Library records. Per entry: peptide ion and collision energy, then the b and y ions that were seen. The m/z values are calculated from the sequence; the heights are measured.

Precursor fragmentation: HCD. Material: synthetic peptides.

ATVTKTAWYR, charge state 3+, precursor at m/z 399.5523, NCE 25
925.49,15 [y7]
824.44,23 [y6]
696.35,78 [y5]
602.35,1 [b6]
595.30,29 [y4]
563.31,47 [y9^2+]
524.26,20 [y3]
512.78,100 [y8^2+]
501.30,2 [b5]
463.25,84 [y7^2+]
412.72,35 [y6^2+]
338.18,12 [y2]
262.63,1 [y3^2+]
175.12,7 [y1]
173.09,34 [b2]

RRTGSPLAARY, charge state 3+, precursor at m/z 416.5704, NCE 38
935.49,5 [y9]
834.45,4 [y8]
777.43,3 [y7]
768.45,2 [b7]
690.39,37 [y6]
593.34,59 [y5]
480.26,100 [y4]
455.76,19 [b9^2+]
420.25,61 [b8^2+]
409.22,20 [y3]
384.73,35 [b7^2+]
345.70,11 [y6^2+]
338.18,5 [y2]
328.19,7 [b6^2+]
297.17,3 [y5^2+]
279.66,22 [b5^2+]
236.14,8 [b4^2+]
207.63,4 [b3^2+]
182.08,9 [y1]
157.11,9 [b2^2+]

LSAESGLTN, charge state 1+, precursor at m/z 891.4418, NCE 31
759.39,27 [b8]
658.34,37 [b7]
545.26,79 [b6]
491.25,38 [y5]
488.24,17 [b5]
401.20,24 [b4]
347.19,17 [y3]
272.16,36 [b3]
234.11,100 [y2]
201.12,14 [b2]
133.06,11 [y1]

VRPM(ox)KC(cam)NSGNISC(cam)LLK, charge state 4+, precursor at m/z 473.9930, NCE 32
847.47,3 [y7]
760.84,2 [b13^2+]
733.43,8 [y6]
680.83,2 [b12^2+]
637.31,12 [b11^2+]
620.34,87 [y5]
580.77,100 [b10^2+]
545.26,2 [b14^3+]
533.31,57 [y4]
523.75,11 [b9^2+]
500.26,9 [b4]
495.24,3 [b8^2+]
465.24,8 [y12^3+]
454.22,5 [b12^3+]
451.72,5 [b7^2+]
387.51,2 [b10^3+]
373.28,16 [y3]
310.68,5 [y5^2+]
267.16,3 [y4^2+]
260.20,30 [y2]
256.18,35 [b2]
187.14,4 [y3^2+]
147.11,37 [y1]

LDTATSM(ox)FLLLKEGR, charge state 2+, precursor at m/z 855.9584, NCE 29
1310.71,62 [y11]
1209.67,90 [y10]
1109.55,19 [b10]
975.60,100 [y8]
828.53,59 [y7]
799.42,42 [y14^2+]
741.90,90 [y13^2+]
715.45,79 [y6]
691.38,28 [y12^2+]
655.86,67 [y11^2+]
605.34,26 [y10^2+]
602.36,80 [y5]
489.28,97 [y4]
488.30,19 [y8^2+]
361.18,68 [y3]
330.17,78 [b3]
232.14,87 [y2]
229.12,35 [b2]
175.12,75 [y1]